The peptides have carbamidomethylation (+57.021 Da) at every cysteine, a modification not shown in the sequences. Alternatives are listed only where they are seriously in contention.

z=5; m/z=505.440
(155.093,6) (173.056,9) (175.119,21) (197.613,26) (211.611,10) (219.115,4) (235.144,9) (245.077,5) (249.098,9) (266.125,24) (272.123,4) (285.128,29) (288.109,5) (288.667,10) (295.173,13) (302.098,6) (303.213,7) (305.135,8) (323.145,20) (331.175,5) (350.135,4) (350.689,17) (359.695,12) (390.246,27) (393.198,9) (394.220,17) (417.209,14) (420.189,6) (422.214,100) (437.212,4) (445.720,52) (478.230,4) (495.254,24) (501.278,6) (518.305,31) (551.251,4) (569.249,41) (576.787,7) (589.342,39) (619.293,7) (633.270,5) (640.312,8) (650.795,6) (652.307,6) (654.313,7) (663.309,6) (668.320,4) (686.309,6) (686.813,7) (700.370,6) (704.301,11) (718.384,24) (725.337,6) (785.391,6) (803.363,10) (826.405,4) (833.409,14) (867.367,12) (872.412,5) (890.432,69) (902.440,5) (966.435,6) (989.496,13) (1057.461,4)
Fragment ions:
- y1 +R, 175.119
- y2 +K, 303.213
- y3 +S, 390.246
- y4 +Q, 518.305
- y5 +A, 589.342
- y5^2, 295.173
- y6 +E, 718.384
- y6^2, 359.695
- y7 +D, 833.409
- y7^2, 417.209
- y8 +G, 890.432
- y8^2, 445.720
- y9 +V, 989.496
- y9^2, 495.254
- y10^2 +Y, 576.787
- y15^2, 826.405
- y17^3 +GM[Oxidation], 619.293
- y18^3 +V, 652.307
- b2 +HQ, 266.125
- b3 +G, 323.145
- b4 +V, 422.214
- b4^2, 211.611
- b5 +M[Oxidation], 569.249
- b5^2, 285.128
- b6 +V, 668.320
- b7 +G, 725.337
- b10 +M[Oxidation]GQ, 1057.461
- b12^2 +KD, 650.795
- b13^2 +A, 686.309
- y4-17, 501.278
- y6-18, 700.370
- y6-18^2, 350.689
- b2-17, 249.098
- b3-18, 305.135
- a4, 394.220
- int. GD, 173.056
- int. DE, 245.077
- int. VGD, 272.123
- int. GDE, 302.098
- int. DAY, 350.135
- int. KDAY, 478.230
- b13^2+i, 686.813
Rank 1: HQGVM[Oxidation]VGM[Oxidation]GQKDAYVGDEAQSKR
ID confidence: very strong
Explained intensity: 81%
Backbone bonds with an ion: 19 of 22
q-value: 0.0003
Order not shown by the fragments: H1-Q2, G9-Q10, K11-D12

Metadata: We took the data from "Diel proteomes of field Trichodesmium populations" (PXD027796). Sample details: organism: Trichodesmium; material: colonies of mixed morphology; setting: open ocean surface, subtropical Atlantic; extract: SDS protein extract, tryptic digest. The digest was prepared with trypsin. Measurements were performed with Q Exactive HF as the instrument.